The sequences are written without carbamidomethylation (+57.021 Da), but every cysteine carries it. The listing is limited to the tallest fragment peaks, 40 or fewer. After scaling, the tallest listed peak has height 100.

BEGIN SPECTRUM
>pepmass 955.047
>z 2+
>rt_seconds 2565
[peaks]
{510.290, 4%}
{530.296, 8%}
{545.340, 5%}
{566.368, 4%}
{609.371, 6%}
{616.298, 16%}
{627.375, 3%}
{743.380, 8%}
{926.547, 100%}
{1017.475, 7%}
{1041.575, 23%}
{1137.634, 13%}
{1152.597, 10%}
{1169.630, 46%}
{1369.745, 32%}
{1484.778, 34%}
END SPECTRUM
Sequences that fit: {"VLVLDSIQDPGNLGTLVR": "90%"}
Formula: C84H145N23O27 | Calculated mass: 1908.0680 Da | Bond coverage: 8 of 17 | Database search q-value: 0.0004 | Neutral mass: 1908.079 Da | Stretches of unproven order: V1-L4, P10-G11, N12-L13, G14-R18
Marked peaks: y5 (545.340), b6-H2O (609.371), b6 (627.375), y9 (926.547), y10 (1041.575), b11 (1137.634), y11-NH3 (1152.597), y11 (1169.630), y13 (1369.745), y14 (1484.778)

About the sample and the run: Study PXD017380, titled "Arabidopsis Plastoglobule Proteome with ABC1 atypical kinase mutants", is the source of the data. Taxon: Arabidopsis thaliana. Experimental condition: strain: Col-0; time: 2.5 weeks growth; medium: soil, 16 hour photoperiod. Proteins were subjected to digestion with trypsin. Data acquired on Q Exactive.